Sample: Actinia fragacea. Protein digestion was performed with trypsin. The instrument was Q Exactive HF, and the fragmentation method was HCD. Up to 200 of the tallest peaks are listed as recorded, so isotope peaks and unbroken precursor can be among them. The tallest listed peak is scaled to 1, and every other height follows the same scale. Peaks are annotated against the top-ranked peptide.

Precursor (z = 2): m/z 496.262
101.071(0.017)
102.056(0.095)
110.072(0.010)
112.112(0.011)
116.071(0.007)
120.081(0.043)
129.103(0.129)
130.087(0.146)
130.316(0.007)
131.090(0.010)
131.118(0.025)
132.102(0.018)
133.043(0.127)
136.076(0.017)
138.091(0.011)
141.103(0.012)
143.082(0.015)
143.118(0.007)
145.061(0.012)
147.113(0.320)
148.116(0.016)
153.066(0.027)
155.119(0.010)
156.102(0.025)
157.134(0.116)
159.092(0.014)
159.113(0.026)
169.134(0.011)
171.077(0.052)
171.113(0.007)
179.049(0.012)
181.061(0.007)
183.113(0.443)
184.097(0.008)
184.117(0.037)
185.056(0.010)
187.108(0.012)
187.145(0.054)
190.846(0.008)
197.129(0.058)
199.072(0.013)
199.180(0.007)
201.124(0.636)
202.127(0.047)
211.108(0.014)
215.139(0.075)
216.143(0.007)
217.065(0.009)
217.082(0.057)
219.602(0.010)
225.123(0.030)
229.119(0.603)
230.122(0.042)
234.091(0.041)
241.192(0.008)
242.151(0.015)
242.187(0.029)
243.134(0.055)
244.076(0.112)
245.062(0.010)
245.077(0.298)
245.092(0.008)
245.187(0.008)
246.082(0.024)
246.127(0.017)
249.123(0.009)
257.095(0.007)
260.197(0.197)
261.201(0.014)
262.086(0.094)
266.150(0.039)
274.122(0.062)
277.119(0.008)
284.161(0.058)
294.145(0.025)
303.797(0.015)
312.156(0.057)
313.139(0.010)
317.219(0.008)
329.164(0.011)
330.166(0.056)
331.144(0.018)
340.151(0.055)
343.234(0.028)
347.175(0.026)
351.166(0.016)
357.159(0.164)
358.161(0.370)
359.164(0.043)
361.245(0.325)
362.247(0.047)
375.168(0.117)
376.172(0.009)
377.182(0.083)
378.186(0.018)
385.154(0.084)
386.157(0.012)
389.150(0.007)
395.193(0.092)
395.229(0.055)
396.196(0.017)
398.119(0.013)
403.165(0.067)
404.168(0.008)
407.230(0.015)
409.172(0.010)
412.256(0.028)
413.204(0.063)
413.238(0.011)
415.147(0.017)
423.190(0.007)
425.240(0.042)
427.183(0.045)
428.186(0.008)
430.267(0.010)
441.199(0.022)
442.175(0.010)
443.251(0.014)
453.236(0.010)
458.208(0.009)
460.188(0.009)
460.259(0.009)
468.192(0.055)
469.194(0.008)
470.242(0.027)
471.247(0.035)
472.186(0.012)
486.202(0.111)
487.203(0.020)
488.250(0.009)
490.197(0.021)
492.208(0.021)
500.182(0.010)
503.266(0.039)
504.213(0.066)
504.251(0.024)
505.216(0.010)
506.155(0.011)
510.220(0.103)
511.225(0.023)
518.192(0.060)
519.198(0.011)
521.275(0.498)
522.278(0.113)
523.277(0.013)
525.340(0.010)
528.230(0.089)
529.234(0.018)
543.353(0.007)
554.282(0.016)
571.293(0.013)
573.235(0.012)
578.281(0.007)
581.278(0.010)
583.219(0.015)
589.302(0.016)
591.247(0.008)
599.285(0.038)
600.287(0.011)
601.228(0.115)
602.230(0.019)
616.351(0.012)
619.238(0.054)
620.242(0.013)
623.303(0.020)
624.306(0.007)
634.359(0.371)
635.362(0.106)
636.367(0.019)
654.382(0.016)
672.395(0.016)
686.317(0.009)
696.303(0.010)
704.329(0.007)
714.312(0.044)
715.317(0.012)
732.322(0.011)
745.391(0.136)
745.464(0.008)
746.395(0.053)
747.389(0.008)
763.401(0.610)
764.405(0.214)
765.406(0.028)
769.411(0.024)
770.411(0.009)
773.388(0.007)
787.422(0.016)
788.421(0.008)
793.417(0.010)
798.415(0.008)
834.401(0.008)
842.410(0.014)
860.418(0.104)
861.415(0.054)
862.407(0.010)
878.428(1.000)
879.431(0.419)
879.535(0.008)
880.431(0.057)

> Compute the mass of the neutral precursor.
The m/z less the proton mass (1.00728), all multiplied by 2, is 990.509 Da.

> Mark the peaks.
y1+ 147.113, y2+ 260.197, y3+ 361.245, y4+ 521.275, y5+ 634.359, y6+ 763.401, y7+ 878.428, b2+ 229.119, b3+ 358.161, b4+ 471.247, b6+ 732.322, y1-H2O+ 129.103, y1-NH3+ 130.087, y2-H2O+ 242.187, y3-H2O+ 343.234, y4-H2O+ 503.266, y4-NH3+ 504.251, y5-H2O+ 616.351, y6-H2O+ 745.391, y7-H2O+ 860.418, b2-H2O+ 211.108, b3-H2O+ 340.151, b4-H2O+ 453.236, b6-H2O+ 714.312, a2+ 201.124, a3+ 330.166, a4+ 443.251, a6+ 704.329, int(TI-CO) 187.145, int(TI-H2O) 197.129, int(TI) 215.139, int(DE-CO) 217.082, int(EL-H2O) 225.123, int(C[Carbamidomethyl]T-CO) 234.091, int(EL) 243.134, int(C[Carbamidomethyl]T-H2O) 244.076, int(DE) 245.077, int(LC[Carbamidomethyl]-CO) 246.127, int(C[Carbamidomethyl]T) 262.086, int(LC[Carbamidomethyl]) 274.122, int(LC[Carbamidomethyl]T-H2O) 357.159, int(LC[Carbamidomethyl]T) 375.168, int(ELC[Carbamidomethyl]-H2O) 385.154, int(ELC[Carbamidomethyl]) 403.165, int(LC[Carbamidomethyl]TI) 488.250, int(ELC[Carbamidomethyl]T) 504.213, int(DELC[Carbamidomethyl]) 518.192, E immonium 102.056, C(cam) immonium 133.043, y1-NH3+ iso1 131.090, y1+ iso1 148.116, a2+ iso1 202.127, int(TI) iso1 216.143, b2+ iso1 230.122, int(DE) iso1 246.082, y2+ iso1 261.201, b3+ iso1 359.164, y3+ iso1 362.247, int(LC[Carbamidomethyl]T) iso1 376.172, int(ELC[Carbamidomethyl]-H2O) iso1 386.157, int(ELC[Carbamidomethyl]) iso1 404.168, int(ELC[Carbamidomethyl]T) iso1 505.216, int(DELC[Carbamidomethyl]) iso1 519.198, y4+ iso1 522.278, y4+ iso2 523.277, y5+ iso1 635.362, y5+ iso2 636.367, b6-H2O+ iso1 715.317, y6-H2O+ iso1 746.395, y6+ iso1 764.405, y6+ iso2 765.406, y7-H2O+ iso1 861.415, y7+ iso1 879.431, y7+ iso2 880.431

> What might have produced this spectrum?
LDELC[Carbamidomethyl]TIK
Estimated probability: 0.99

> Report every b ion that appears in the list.
b2, b3, b4 and b6.

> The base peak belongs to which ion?
The signal at m/z 878.428 is annotated y7+: the last 7 residues (DELCTIK), charge 1+.

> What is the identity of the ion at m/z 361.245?
m/z 361.245 = y3+; the last 3 residues (TIK), charge 1+.